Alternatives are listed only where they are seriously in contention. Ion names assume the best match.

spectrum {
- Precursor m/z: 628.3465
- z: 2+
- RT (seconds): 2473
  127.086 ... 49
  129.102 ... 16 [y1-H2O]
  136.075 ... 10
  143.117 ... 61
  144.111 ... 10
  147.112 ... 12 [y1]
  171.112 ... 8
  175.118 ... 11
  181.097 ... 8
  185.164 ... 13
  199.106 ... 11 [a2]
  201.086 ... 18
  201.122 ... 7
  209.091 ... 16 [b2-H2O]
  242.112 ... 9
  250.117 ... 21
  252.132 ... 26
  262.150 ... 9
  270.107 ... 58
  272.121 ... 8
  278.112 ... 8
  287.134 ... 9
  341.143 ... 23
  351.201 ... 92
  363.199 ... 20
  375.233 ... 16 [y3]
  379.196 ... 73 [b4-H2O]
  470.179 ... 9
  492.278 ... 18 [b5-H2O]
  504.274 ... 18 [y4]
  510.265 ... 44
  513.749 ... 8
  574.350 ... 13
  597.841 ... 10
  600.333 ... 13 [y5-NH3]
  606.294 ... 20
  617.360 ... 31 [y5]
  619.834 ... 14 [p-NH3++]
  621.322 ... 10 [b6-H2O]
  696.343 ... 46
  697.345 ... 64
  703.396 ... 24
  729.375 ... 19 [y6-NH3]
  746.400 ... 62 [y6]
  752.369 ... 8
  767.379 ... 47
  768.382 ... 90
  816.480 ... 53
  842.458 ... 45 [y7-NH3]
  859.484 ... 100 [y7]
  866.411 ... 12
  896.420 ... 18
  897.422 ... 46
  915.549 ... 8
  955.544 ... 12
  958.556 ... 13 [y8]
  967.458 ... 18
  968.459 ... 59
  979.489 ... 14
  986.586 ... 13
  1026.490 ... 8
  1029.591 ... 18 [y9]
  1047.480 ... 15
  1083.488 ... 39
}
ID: EPAVLELEGK[+43.0058]K
Estimated confidence: 0.90
Mods: carbamylation on K10
Explained intensity: 30%
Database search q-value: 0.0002
Source protein: Adenylyl cyclase-associated protein 1 (CAP1, Q01518)
Observed mass: 1254.678 Da
Order not fixed by the main ion series: E1-P2, G9-K10

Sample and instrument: Origin (species): Homo sapiens. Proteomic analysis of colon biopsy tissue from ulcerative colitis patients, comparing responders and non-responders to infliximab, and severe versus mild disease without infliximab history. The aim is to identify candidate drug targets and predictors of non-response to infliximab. Sample conditions: material: colon biopsy tissue; clinical group: severe ulcerative colitis; treatment: none (no infliximab history). Protease used: trypsin. Acquisition details: instrument Orbitrap Exploris 480, fragmentation HCD.